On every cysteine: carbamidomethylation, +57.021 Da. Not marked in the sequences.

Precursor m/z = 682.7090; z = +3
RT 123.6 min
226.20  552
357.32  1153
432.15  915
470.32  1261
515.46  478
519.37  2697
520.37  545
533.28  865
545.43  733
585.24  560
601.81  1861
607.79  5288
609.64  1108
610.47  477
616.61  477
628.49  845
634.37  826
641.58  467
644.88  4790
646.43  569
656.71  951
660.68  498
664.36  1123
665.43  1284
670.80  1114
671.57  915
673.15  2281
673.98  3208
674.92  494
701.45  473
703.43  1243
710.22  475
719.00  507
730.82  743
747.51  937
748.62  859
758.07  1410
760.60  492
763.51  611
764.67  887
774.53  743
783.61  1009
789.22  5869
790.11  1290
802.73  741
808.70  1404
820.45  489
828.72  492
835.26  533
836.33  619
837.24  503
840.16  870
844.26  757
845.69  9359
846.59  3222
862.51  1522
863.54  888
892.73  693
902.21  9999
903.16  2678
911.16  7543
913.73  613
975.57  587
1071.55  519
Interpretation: DKILGTSLENLDLDPFKK (confident, 99%)
Calculated monoisotopic mass: 2045.1045 Da | Bond coverage: 11 of 17 | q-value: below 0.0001 | Observed mass: 2045.105 Da
Peaks accounted for:
226.20  552 b2-H2O
357.32  1153 b3
432.15  915 ?
470.32  1261 b4
515.46  478 ?
519.37  2697 y4
520.37  545 y4 M+1
533.28  865 ?
545.43  733 y9++
585.24  560 ?
601.81  1861 ?
607.79  5288 ?
609.64  1108 ?
610.47  477 ?
616.61  477 ?
628.49  845 b6
634.37  826 y5
641.58  467 ?
644.88  4790 ?
646.43  569 ?
656.71  951 ?
660.68  498 ?
664.36  1123 ?
665.43  1284 ?
670.80  1114 ?
671.57  915 ?
673.15  2281 ?
673.98  3208 ?
674.92  494 ?
701.45  473 ?
703.43  1243 ?
710.22  475 y12++
719.00  507 ?
730.82  743 ?
747.51  937 y6
748.62  859 ?
758.07  1410 ?
760.60  492 y13++
763.51  611 ?
764.67  887 b14++
774.53  743 ?
783.61  1009 ?
789.22  5869 y14++
790.11  1290 ?
802.73  741 ?
808.70  1404 ?
820.45  489 ?
828.72  492 ?
835.26  533 ?
836.33  619 ?
837.24  503 ?
840.16  870 ?
844.26  757 ?
845.69  9359 y15++
846.59  3222 ?
862.51  1522 y7
863.54  888 y7 M+1
892.73  693 ?
902.21  9999 y16++
903.16  2678 ?
911.16  7543 ?
913.73  613 ?
975.57  587 y8
1071.55  519 b10

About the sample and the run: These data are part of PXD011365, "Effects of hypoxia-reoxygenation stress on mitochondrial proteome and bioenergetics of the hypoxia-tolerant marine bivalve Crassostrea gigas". The sample derives from Magallana gigas. The digesting enzyme was trypsin. The spectra were recorded with CID fragmentation. The fragment scans are low resolution (about ±0.5 m/z).